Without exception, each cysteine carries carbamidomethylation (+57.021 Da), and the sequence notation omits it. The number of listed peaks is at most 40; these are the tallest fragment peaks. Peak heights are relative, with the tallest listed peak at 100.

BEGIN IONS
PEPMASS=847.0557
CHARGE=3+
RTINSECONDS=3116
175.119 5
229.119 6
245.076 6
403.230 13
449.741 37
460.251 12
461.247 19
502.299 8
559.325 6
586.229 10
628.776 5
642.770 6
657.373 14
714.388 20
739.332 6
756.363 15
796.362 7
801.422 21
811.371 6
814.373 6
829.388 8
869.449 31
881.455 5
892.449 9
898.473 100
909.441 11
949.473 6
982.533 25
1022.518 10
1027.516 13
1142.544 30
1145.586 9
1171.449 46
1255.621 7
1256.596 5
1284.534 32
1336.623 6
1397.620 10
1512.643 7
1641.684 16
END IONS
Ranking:
1. GLNTSHESDDDILDEPSGPVGTQR (90%)
Elemental formula: C103H163N31O44
Bonds covered: 11 of 23
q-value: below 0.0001
Marked peaks:
* 175.119 = y1
* 229.119 = internal-DI
* 245.076 = internal-DE
* 449.741 = y9^2
* 461.247 = y4
* 586.229 = b11^2
* 642.770 = b12^2
* 657.373 = y6
* 714.388 = y7
* 739.332 = b7
* 801.422 = y8
* 881.455 = y9-17
* 898.473 = y9
* 1027.516 = y10
* 1142.544 = y11
* 1171.449 = b11
* 1255.621 = y12
* 1284.534 = b12
* 1397.620 = b13
* 1512.643 = b14
* 1641.684 = b15

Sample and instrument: The biological source of the sample is Mus musculus. Recorded for this sample: strain: C57BL/6; material: jejunum enterocytes. Enzyme used for proteolysis: trypsin. The method of fragmentation was HCD.